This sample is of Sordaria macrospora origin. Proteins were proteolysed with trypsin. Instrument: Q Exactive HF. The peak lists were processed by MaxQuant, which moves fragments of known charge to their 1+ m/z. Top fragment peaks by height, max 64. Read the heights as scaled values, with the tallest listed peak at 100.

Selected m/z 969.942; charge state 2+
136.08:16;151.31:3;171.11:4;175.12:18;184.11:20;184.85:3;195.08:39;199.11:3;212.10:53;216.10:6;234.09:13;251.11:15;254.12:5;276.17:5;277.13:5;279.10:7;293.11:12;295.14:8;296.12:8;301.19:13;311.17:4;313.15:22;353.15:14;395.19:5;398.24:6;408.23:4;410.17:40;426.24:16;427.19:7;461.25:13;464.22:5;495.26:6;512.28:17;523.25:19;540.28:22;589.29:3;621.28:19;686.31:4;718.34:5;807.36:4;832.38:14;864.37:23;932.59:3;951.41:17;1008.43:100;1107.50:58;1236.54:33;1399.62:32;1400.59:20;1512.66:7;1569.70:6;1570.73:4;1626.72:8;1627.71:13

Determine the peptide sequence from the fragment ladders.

The uncharged mass of the precursor at m/z 969.942 (2+) is 1937.869 Da.

y series, C-terminal residue first, counted from water plus a proton (19.018):
y1 175.12: +156.10 = R
y2 276.17: +101.05 = T
y4 461.25: +185.08 = possibly A + N, or G + Q
y5 621.28: +160.03 = C(+57.02)
y6 807.36: +186.08 = W
y7 864.37: +57.01 = G
y8 951.41: +87.04 = S
y9 1008.43: +57.02 = G
y10 1107.50: +99.07 = V
y11 1236.54: +129.04 = E
y12 1399.62: +163.08 = Y
Gap between the last y ion and the whole peptide (MH+): 539.26 = an unassigned stretch

The b ladder begins at 1.007 (a proton) and is read from the N-terminus:
b2 212.10: +211.09 = possibly N + P
b3 313.15: +101.05 = T
b? 427.19: +114.04 = maybe N, or G + G
b? 540.28: +113.09 = L/I
b? 832.38: +292.10 = possibly E + Y

Partial sequence: [211.09]T[114.04]LYEVGSGWC[+57.0215][185.08]TR. I and L are not distinguished.

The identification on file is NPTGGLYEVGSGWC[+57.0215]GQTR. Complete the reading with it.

211.09 = NP (calculated 211.096)
114.04 = GG (calculated 114.043)
185.08 = GQ (calculated 185.080)
Its calculated mass is 1937.869 Da, and the precursor gives 1937.869.

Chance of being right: 0.99
Peak assignments:
- y9, 1008.43
- y10, 1107.50
- b2, 212.10
- b5-NH3, 410.17
- b2-NH3, 195.08
- y11, 1236.54
- y12, 1399.62
- y7, 864.37
- b6, 540.28
- b3, 313.15
- a2, 184.11
- y5, 621.28
- b6-NH3, 523.25
- y1, 175.12
- a6, 512.28
- y8, 951.41
- internal PTGGL, 426.24
- immonium Y, 136.08
- b8, 832.38
- b4-NH3, 353.15
- y15 13C, 1627.71
- y4, 461.25
- internal YE, 293.11
- y15, 1626.72
- b3-NH3, 296.12
- b3-H2O, 295.14
- b5, 427.19
- y13, 1512.66
- y14, 1569.70
- internal TGG, 216.10
- y2, 276.17
- b7-NH3, 686.31
- internal GL, 171.11
- y6, 807.36
- internal PTGGLY, 589.29
- internal PT, 199.11